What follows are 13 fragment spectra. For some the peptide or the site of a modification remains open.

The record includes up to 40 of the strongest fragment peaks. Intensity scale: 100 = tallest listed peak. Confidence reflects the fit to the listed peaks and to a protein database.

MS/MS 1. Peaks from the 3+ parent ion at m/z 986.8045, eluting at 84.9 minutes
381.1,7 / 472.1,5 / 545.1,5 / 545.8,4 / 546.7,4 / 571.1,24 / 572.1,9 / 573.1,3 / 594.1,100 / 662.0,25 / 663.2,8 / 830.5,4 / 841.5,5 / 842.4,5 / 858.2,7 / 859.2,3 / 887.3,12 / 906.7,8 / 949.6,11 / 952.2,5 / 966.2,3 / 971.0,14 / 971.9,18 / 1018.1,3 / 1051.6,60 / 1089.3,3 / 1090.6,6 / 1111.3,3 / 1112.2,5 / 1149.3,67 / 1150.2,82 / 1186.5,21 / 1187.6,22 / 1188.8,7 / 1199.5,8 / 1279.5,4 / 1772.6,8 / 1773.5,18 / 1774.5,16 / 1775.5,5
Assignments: y8 = 1089.3; y9 = 1186.5; y9++ = 594.1; y15++ = 971.0; b5 = 662.0; b7 = 858.2; b8 = 1018.1; b13++ = 830.5; b14 = 1772.6; b14++ = 887.3; y18++ or b19++ = 1149.3; b7 M+1 = 859.2
Best hit: [+42.0106]-AEC[+57.0215]C[+57.0215]VPVC[+57.0215]PRPMC[+57.0215]IPPPYADLGK[+229.1629] (90%)
Calculated monoisotopic mass: 2957.3933 Da
Precursor mass error: -0.6 ppm
Explained intensity: 43%
Backbone bonds with an ion: 6 of 22
Protein match: Non-selective voltage-gated ion channel VDAC2 (Vdac2, Q60930)
Measured neutral mass: 2957.392 Da
Order not shown by the fragments: A1-V5, P6-V7, P9-C13, P16-K23

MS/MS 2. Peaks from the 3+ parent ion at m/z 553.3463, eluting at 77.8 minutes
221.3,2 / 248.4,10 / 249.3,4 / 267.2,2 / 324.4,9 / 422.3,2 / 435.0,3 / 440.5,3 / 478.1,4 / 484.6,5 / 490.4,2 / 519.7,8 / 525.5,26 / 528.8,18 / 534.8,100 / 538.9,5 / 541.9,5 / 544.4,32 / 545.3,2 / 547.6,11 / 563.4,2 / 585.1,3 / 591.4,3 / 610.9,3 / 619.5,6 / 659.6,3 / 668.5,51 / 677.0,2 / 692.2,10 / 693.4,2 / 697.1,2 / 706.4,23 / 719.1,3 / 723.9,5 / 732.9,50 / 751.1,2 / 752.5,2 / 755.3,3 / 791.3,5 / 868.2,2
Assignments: y3 = 591.4; b8++ = 534.8; b9++ = 585.1; b8-H2O++ = 525.5; precursor-H2O+++ = 547.6
Best hit: [+229.1629]-LIVDGNLLTNK[+229.1629] (60%)
Measured neutral mass: 1657.017 Da

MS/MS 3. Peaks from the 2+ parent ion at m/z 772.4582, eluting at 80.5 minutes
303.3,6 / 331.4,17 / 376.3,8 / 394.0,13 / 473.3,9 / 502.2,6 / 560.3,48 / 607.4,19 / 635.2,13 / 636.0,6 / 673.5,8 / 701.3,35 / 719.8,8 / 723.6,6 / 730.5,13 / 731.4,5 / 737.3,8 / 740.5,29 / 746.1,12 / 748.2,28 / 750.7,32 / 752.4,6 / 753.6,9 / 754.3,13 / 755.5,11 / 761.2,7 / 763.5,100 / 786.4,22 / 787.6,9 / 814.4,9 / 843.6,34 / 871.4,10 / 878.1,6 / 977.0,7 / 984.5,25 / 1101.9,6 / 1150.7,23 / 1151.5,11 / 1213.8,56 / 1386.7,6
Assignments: y1 = 376.3; y3 = 560.3; y4 = 673.5; y5 = 730.5; y6 = 843.6; y10 = 1213.8; y10++ = 607.4; b1 = 331.4; b5 = 701.3; b6 = 814.4; b7 = 871.4; b8 = 984.5; b10-H2O = 1150.7; a1 = 303.3; a6 = 786.4; precursor-H2O++ = 763.5; y5 M+1 = 731.4; b10-H2O M+1 = 1151.5
Best hit: [+229.1629]-TPGTDLGLPSK[+229.1629] (99%)
Calculated monoisotopic mass: 1542.9023 Da
Precursor mass error: -0.3 ppm
Explained intensity: 64%
Backbone bonds with an ion: 6 of 10
Protein match: FYVE, RhoGEF and PH domain-containing protein 4 (Fgd4, Q91ZT5)
Measured neutral mass: 1542.902 Da
Order not shown by the fragments: P2-D5, P9-S10

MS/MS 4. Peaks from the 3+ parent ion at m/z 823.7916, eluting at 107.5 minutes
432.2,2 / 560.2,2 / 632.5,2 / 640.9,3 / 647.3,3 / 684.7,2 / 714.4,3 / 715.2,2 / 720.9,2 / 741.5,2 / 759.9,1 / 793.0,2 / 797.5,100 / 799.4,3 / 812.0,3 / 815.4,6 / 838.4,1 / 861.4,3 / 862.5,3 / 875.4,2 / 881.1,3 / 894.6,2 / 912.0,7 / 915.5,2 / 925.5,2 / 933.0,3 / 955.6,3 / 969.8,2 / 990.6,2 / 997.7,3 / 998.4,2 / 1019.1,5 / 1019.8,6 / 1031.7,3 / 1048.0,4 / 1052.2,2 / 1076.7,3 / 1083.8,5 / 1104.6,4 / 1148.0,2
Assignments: y4 = 432.2; y6 = 647.3; b13++ = 797.5; b14++ = 862.5; b15++ = 912.0; b16++ = 955.6; b17++ = 1019.8; b18++ = 1048.0; b19++ = 1104.6
Best hit: [+229.1629]-ATPLADMTPQLLLEVSQGLSR (90%)
Calculated monoisotopic mass: 2468.3512 Da
Precursor mass error: +0.7 ppm
Explained intensity: 63%
Backbone bonds with an ion: 7 of 20
Protein match: Talin rod domain-containing protein 1 (Tlnrd1, Q9ERE8)
Measured neutral mass: 2468.353 Da
Order not shown by the fragments: A1-L13, S20-R21

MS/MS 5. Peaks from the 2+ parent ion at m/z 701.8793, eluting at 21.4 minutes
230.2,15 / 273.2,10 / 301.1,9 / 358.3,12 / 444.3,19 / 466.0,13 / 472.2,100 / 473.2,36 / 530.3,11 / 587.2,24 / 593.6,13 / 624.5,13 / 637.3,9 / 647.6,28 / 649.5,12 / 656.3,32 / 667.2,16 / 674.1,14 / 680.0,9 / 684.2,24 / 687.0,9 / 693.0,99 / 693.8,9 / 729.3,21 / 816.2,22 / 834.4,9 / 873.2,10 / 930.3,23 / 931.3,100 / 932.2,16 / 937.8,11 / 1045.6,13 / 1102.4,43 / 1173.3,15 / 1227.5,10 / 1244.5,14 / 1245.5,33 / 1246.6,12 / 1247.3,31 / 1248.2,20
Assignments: y3 = 530.3; y4 = 587.2; y5 = 674.1; y6 = 834.4; y7 = 931.3; y8 = 1045.6; y9 = 1102.4; b1 = 301.1; b2 = 358.3; b3 = 472.2; b5 = 729.3; b6 = 816.2; b7 = 873.2; b8 = 930.3; a1 = 273.2; a3 = 444.3; precursor-H2O++ = 693.0; y7 M+1 = 932.2
Best hit: [+229.1629]-AGNPC[+57.0215]SGGPK[+229.1629] (99%)
Calculated monoisotopic mass: 1401.7440 Da
Precursor mass error: +0.0 ppm
Explained intensity: 59%
Backbone bonds with an ion: 8 of 9
Protein match: Junctophilin-3 (Jph3, Q9ET77)
Measured neutral mass: 1401.744 Da
Order not shown by the fragments: P9-K10

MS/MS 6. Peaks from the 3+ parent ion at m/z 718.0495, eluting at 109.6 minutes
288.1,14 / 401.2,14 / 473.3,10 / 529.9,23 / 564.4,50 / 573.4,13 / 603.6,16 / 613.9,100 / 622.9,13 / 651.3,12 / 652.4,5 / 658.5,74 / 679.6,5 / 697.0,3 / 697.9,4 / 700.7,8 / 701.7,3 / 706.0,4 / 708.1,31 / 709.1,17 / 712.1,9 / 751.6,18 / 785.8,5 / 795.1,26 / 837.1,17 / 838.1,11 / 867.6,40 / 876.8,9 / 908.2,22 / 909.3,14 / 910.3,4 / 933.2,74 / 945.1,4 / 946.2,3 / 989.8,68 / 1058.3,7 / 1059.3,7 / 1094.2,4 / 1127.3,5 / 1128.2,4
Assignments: y2 = 288.1; y3 = 401.2; y4 = 564.4; y5 = 651.3; y6 = 708.1; y7 = 837.1; y8 = 908.2; b6 = 945.1; b6++ = 473.3; b7 = 1058.3; b7++ = 529.9; b8++ = 573.4; b9++ = 622.9; b10++ = 658.5; b12++ = 751.6; b13++ = 795.1; b14++ = 876.8; b15++ = 933.2; b16++ = 989.8; b9-H2O++ = 613.9; b13-H2O++ = 785.8; b14-H2O++ = 867.6; precursor-H2O+++ = 712.1; y5 M+1 = 652.4; y6 M+1 = 709.1; y7 M+1 = 838.1; y8 M+1 = 909.3
Best hit: [+229.1629]-EETDQLLSVAEGSYLIR (99%)
Calculated monoisotopic mass: 2151.1262 Da
Precursor mass error: +0.2 ppm
Explained intensity: 91%
Backbone bonds with an ion: 11 of 16
Protein match: N-chimaerin (Chn1, Q91V57)
Measured neutral mass: 2151.127 Da
Order not shown by the fragments: E1-L6

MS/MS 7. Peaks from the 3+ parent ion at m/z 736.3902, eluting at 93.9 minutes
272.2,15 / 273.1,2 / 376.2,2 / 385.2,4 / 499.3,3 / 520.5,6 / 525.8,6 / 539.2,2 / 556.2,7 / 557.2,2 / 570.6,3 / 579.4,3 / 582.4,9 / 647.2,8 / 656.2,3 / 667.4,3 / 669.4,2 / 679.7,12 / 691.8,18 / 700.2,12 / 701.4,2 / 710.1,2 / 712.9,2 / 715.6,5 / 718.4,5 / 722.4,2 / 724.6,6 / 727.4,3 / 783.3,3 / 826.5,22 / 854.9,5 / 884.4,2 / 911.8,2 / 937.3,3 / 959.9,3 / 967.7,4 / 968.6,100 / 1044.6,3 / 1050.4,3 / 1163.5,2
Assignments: y2 = 272.2; y3 = 385.2; y4 = 499.3; y5 = 556.2; y6 = 669.4; y7 = 783.3; y8 = 884.4; y9 = 1044.6; y10++ = 579.4; b7 = 1050.4; b8++ = 582.4; b13++ = 854.9; b15++ = 968.6; y5 M+1 = 557.2
Best hit: [+229.1629]-DVLC[+57.0215]GYLLC[+57.0215]TNIGNIPR (90%)
Calculated monoisotopic mass: 2206.1441 Da
Precursor mass error: +2.1 ppm
Explained intensity: 54%
Backbone bonds with an ion: 9 of 16
Protein match: Disintegrin and metalloproteinase domain-containing protein 22 (Adam22, Q9R1V6)
Measured neutral mass: 2206.149 Da
Order not shown by the fragments: D1-L7, P16-R17

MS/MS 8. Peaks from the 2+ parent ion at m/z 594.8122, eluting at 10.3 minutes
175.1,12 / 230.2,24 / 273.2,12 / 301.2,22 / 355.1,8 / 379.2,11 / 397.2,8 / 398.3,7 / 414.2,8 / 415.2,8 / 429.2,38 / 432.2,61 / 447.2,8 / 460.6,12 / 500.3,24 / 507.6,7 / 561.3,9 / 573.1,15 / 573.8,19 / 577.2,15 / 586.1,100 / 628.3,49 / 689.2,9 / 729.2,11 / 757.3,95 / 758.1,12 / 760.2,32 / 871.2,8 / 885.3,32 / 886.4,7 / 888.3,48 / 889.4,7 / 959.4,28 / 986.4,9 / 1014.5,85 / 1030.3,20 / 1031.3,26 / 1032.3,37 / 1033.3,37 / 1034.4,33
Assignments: y1 = 175.1; y3 = 432.2; y4 = 561.3; y5 = 689.2; y6 = 760.2; y7 = 888.3; b1 = 301.2; b2 = 429.2; b3 = 500.3; b4 = 628.3; b5 = 757.3; b6 = 885.3; b7 = 1014.5; y3-H2O = 414.2; y7-NH3 = 871.2; a1 = 273.2; a5 = 729.2; a7 = 986.4; precursor-H2O++ = 586.1; b5 M+1 = 758.1; b6 M+1 = 886.4; y7 M+1 = 889.4
Best hit: [+229.1629]-AQAQEQER (99%)
Calculated monoisotopic mass: 1187.6098 Da
Precursor mass error: +0.1 ppm
Explained intensity: 68%
Backbone bonds with an ion: 7 of 7
Protein match: Transcription factor E3 (Tfe3, Q64092)
Measured neutral mass: 1187.610 Da
Order not shown by the fragments: none

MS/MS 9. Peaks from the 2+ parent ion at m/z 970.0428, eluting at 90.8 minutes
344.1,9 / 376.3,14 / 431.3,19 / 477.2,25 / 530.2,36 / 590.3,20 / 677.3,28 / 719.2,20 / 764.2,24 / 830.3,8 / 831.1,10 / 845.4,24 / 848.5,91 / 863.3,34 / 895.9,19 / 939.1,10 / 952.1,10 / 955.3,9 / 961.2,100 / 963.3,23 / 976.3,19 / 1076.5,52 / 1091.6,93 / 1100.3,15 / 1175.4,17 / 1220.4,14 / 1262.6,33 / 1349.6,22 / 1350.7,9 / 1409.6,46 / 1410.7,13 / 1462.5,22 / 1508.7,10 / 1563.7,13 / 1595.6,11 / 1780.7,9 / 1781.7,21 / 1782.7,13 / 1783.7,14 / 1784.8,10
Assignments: y1 = 376.3; y2 = 477.2; y3 = 590.3; y4 = 719.2; y5 = 848.5; y6 = 963.3; y7 = 1076.5; y8 = 1175.4; y9 = 1262.6; y10 = 1409.6; y11 = 1508.7; y12 = 1595.6; b1 = 344.1; b2 = 431.3; b3 = 530.2; b4 = 677.3; b5 = 764.2; b6 = 863.3; b7 = 976.3; b8 = 1091.6; b9 = 1220.4; b10 = 1349.6; b11 = 1462.5; b12 = 1563.7; y5-H2O = 830.3; b6-H2O = 845.4; precursor-H2O++ = 961.2; b10 M+1 = 1350.7; y10 M+1 = 1410.7
Best hit: [+229.1629]-NSVFSVLDEEITK[+229.1629] (99%)
Calculated monoisotopic mass: 1938.0716 Da
Precursor mass error: -0.3 ppm
Explained intensity: 86%
Backbone bonds with an ion: 12 of 12
Protein match: Microtubule-actin cross-linking factor 1, isoforms 1/2/3/4 (Macf1, Q9QXZ0)
Measured neutral mass: 1938.071 Da
Order not shown by the fragments: none

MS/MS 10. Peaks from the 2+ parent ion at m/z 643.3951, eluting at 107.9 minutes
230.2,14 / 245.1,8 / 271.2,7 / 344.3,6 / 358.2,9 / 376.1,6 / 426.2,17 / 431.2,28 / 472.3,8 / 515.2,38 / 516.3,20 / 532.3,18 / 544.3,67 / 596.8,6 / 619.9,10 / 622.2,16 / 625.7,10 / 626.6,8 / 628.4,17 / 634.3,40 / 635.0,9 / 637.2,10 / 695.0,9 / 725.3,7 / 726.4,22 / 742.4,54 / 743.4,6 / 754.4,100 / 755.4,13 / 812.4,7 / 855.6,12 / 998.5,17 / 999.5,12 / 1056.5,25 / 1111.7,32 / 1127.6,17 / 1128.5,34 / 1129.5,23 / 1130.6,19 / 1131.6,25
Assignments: y4 = 532.3; y6 = 742.4; y7 = 855.6; y8++ = 472.3; b2 = 344.3; b3 = 431.2; b4 = 544.3; b6 = 754.4; b8 = 998.5; b9 = 1111.7; y2-NH3 = 271.2; y4-NH3 = 515.2; y5-NH3 = 628.4; y6-NH3 = 725.3; precursor-H2O++ = 634.3; y6 M+1 = 743.4; b6 M+1 = 755.4; b8 M+1 = 999.5
Best hit: [+229.1629]-GGSLPLPFLR (99%)
Calculated monoisotopic mass: 1284.7757 Da
Precursor mass error: -0.0 ppm
Explained intensity: 60%
Backbone bonds with an ion: 6 of 9
Protein match: Beta-1,4 N-acetylgalactosaminyltransferase 1 (B4galnt1, Q09200)
Measured neutral mass: 1284.776 Da
Order not shown by the fragments: G1-G2, P5-L6, P7-F8

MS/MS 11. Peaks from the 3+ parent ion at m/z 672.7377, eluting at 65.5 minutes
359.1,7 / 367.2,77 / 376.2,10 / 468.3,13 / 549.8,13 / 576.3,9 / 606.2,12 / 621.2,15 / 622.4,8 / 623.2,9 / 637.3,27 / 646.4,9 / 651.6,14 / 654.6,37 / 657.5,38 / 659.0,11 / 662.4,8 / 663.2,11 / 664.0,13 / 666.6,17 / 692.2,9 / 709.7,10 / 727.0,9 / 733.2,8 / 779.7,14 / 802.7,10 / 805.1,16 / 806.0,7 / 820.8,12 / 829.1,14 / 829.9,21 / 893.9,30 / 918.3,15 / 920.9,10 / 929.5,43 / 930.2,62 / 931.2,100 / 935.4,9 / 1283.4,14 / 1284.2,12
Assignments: y1 = 376.2; y2 = 733.2; y4 = 935.4; y4++ = 468.3; y5++ = 549.8; y6++ = 606.2; y7++ = 663.2; y9++ = 779.7; y10++ = 829.9; b3 = 621.2; b4 = 692.2; b5 = 805.1; b6 = 918.3; b9 = 1283.4; y2++ or y5+++ = 367.2; precursor-H2O+++ = 666.6; b5 M+1 = 806.0; b9 M+1 = 1284.2
Best hit: [+229.1629]-EVYALLYSDK[+229.1629]K[+229.1629] (99%)
Calculated monoisotopic mass: 2015.1912 Da
Precursor mass error: +0.1 ppm
Explained intensity: 37%
Backbone bonds with an ion: 9 of 10
Protein match: DNA methyltransferase 1-associated protein 1 (Dmap1, Q9JI44)
Measured neutral mass: 2015.191 Da
Order not shown by the fragments: S8-D9

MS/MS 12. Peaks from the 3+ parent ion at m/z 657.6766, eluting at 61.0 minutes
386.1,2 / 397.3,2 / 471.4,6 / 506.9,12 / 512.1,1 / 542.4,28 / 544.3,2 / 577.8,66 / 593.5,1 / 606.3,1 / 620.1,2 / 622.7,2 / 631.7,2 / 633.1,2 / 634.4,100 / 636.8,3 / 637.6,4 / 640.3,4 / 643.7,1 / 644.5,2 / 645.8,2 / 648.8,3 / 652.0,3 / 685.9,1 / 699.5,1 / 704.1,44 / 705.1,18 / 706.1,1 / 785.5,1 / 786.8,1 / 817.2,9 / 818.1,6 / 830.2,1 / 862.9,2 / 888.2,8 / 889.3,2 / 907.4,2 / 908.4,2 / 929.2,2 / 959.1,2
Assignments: y6 = 704.1; y7 = 817.2; y8 = 888.2; b9++ = 542.4; b10++ = 577.8; b11++ = 634.4; b8++ or y10-H2O++ = 506.9; y6 M+1 = 705.1; y7 M+1 = 818.1; y8 M+1 = 889.3
Best hit: [+229.1629]-ANLPC[+57.0215]VGAAALPTDSER (90%)
Calculated monoisotopic mass: 1970.0094 Da
Precursor mass error: -0.7 ppm
Explained intensity: 83%
Backbone bonds with an ion: 3 of 16
Protein match: Cysteine protease (Atg4b, A0A0R4J065)
Measured neutral mass: 1970.008 Da
Order not shown by the fragments: A1-A9, P12-R17

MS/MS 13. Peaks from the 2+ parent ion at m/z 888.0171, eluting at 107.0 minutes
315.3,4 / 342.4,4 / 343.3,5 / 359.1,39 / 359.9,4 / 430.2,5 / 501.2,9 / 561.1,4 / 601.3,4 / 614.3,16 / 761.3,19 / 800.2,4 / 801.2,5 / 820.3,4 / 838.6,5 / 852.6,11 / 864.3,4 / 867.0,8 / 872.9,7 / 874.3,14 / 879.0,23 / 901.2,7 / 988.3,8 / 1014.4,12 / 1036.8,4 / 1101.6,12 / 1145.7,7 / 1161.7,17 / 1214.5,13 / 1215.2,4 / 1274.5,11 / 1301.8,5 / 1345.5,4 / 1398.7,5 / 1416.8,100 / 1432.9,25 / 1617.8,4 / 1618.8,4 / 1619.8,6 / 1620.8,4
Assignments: y3 = 359.1; y5 = 561.1; y8 = 901.2; y9 = 1014.4; y10 = 1161.7; y11 = 1274.5; y12 = 1345.5; y13 = 1432.9; b1 = 343.3; b2 = 430.2; b3 = 501.2; b4 = 614.3; b5 = 761.3; b6 = 874.3; b7 = 988.3; b8 = 1101.6; b9 = 1214.5; b10 = 1301.8; b11 = 1416.8; b11-H2O = 1398.7; a1 = 315.3; precursor-H2O++ = 879.0; y3 M+1 = 359.9
Best hit: [+229.1629]-LSALFINLISDPSR (99%)
Calculated monoisotopic mass: 1774.0192 Da
Precursor mass error: +0.3 ppm
Explained intensity: 80%
Backbone bonds with an ion: 11 of 13
Protein match: Serine/threonine-protein phosphatase 4 regulatory subunit 1 (Ppp4r1, Q8K2V1)
Measured neutral mass: 1774.020 Da
Order not shown by the fragments: P12-R14

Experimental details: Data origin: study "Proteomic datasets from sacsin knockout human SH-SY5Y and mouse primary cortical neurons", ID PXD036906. Sample species: Mus musculus. Digestion protease: trypsin. MS/MS fragmentation: CID. Fragments were measured at unit resolution, so match them within 0.5 m/z.